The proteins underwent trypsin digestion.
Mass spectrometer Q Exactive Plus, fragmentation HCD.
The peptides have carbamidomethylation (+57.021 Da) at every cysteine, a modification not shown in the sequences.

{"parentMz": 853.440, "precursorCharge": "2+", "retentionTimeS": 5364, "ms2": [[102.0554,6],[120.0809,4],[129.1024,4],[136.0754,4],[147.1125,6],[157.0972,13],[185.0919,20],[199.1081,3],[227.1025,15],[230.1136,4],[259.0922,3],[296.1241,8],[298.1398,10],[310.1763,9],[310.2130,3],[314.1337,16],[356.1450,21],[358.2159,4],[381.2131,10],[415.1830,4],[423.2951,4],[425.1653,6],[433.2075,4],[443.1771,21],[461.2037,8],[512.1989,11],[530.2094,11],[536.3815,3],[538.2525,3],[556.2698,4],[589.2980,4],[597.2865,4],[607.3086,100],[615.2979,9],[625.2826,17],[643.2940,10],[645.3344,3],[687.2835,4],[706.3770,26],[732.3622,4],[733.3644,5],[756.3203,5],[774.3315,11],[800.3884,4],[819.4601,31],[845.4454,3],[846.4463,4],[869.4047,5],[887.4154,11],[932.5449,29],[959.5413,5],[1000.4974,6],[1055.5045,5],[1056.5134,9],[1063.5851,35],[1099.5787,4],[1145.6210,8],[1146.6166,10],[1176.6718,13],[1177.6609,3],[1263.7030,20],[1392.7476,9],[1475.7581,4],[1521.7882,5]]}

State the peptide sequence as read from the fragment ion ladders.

The precursor, m/z 853.440 with charge state 2+, has neutral mass 1704.865 Da.

Stepping through the y ions from the C-terminus, beginning from water plus a proton (19.018):
y1 147.1125: +128.0947 = K
y2 310.1763: +163.0638 = Y
y3 381.2131: +71.0368 = A
y5 607.3086: +226.0955 = a gap, perhaps E + P
y6 706.3770: +99.0684 = V
y7 819.4601: +113.0831 = L/I
y8 932.5449: +113.0848 = L/I
y9 1063.5851: +131.0402 = M
y10 1176.6718: +113.0867 = L/I
y11 1263.7030: +87.0312 = S
y12 1392.7476: +129.0446 = E
y13 1521.7882: +129.0406 = E
Interval from the last y ion to the full peptide (MH+): 184.08 = a gap, perhaps P + S

b series, N-terminal residue first, counted from a proton (1.007):
b2 185.0919: +184.0846 = a gap, perhaps P + S
b3 314.1337: +129.0418 = E
b4 443.1771: +129.0434 = E
b5 530.2094: +87.0323 = S
b6 643.2940: +113.0846 = L/I
b7 774.3315: +131.0375 = M
b8 887.4154: +113.0839 = L/I
b9 1000.4974: +113.0820 = L/I
b10 1099.5787: +99.0813 = V

From these steps alone: <184.0846>EESLMLLV<226.0955>AYK. L is written for L/I.

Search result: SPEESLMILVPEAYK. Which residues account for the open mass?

Gap 184.0846 -> SP (184.085)
Gap 226.0955 -> PE (226.095)
Calculated mass 1704.864 Da; observed 1704.865 Da.

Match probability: 99%
Annotation: {"102.0554": "E immonium", "129.1024": "y(1)-H2O", "136.0754": "Y immonium", "147.1125": "y(1)", "157.0972": "a(2)", "185.0919": "b(2)", "199.1081": "internal-PE-CO", "227.1025": "internal-PE", "259.0922": "internal-EE", "296.1241": "b(3)-H2O", "298.1398": "internal-PEA", "310.1763": "y(2)", "310.2130": "internal-LVP", "314.1337": "b(3)", "356.1450": "internal-PEE", "358.2159": "internal-LMI", "381.2131": "y(3)", "415.1830": "a(4)", "423.2951": "internal-ILVP", "425.1653": "b(4)-H2O", "443.1771": "b(4)", "461.2037": "internal-ESLM", "512.1989": "b(5)-H2O", "530.2094": "b(5)", "589.2980": "y(5)-H2O", "607.3086": "y(5)", "615.2979": "a(6)", "625.2826": "b(6)-H2O", "643.2940": "b(6)", "706.3770": "y(6)", "756.3203": "b(7)-H2O", "774.3315": "b(7)", "819.4601": "y(7)", "869.4047": "b(8)-H2O", "887.4154": "b(8)", "932.5449": "y(8)", "1000.4974": "b(9)", "1063.5851": "y(9)", "1099.5787": "b(10)", "1176.6718": "y(10)", "1263.7030": "y(11)", "1392.7476": "y(12)", "1521.7882": "y(13)"}